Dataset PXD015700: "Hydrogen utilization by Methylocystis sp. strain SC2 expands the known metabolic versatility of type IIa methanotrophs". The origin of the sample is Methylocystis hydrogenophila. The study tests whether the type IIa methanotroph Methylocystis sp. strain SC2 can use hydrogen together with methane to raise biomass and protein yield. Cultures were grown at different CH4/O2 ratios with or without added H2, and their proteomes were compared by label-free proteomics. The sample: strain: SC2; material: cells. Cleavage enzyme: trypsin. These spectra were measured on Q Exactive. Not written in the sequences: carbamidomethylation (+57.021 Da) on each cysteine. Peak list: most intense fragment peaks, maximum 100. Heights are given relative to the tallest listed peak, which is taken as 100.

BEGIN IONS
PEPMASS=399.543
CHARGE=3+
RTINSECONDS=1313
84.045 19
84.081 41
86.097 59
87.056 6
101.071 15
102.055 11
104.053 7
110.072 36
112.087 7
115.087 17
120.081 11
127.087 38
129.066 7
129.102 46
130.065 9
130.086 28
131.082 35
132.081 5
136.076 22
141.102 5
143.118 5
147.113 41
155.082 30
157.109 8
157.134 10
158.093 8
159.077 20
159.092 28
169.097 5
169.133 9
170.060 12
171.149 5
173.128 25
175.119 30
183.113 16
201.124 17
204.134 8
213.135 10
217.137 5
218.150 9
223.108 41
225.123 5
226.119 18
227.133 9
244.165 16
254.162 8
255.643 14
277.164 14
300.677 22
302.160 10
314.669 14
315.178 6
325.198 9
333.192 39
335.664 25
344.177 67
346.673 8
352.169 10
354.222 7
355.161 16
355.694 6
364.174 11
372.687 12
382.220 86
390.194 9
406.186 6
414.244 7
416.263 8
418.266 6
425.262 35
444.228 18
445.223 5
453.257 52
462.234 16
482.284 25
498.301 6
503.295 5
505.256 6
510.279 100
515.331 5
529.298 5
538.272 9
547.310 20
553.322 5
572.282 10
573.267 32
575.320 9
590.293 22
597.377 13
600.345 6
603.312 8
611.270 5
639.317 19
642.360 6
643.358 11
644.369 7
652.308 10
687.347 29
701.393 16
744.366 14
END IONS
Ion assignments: 147.113 = y_1 | 333.192 = y_2 | 462.234 = y_3 | 590.293 = y_4 | 687.347 = y_5 | 344.177 = y_5^2 | 744.366 = y_6 | 372.687 = y_6^2 | 254.162 = b_2 | 325.198 = b_3 | 382.220 = b_4 | 453.257 = b_5 | 227.133 = b_5^2 | 510.279 = b_6 | 255.643 = b_6^2 | 129.102 = y_1-H2O | 130.086 = y_1-NH3 | 444.228 = y_3-H2O | 223.108 = y_3-NH3^2 | 572.282 = y_4-H2O | 573.267 = y_4-NH3 | 335.664 = y_5-NH3^2 | 364.174 = y_6-NH3^2 | 354.222 = a_4 | 425.262 = a_5 | 482.284 = a_6 | 127.087 = GP-CO internal | 129.066 = AG internal | 141.102 = PA-CO internal | 155.082 = GP internal | 169.097 = PA internal | 226.119 = PQ internal | 355.161 = PQE internal | 84.045 = imm E-H2O | 84.081 = imm K-NH3 | 101.071 = imm Q | 102.055 = imm E | 112.087 = imm R-NH3 | 159.092 = imm W
Potential peptides:
1. RPAGAGPQEWK	99%
PTMs: none | Formula: C53H81N17O15 | Calculated monoisotopic mass: 1195.6098 Da | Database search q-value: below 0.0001 | Neutral mass: 1195.607 Da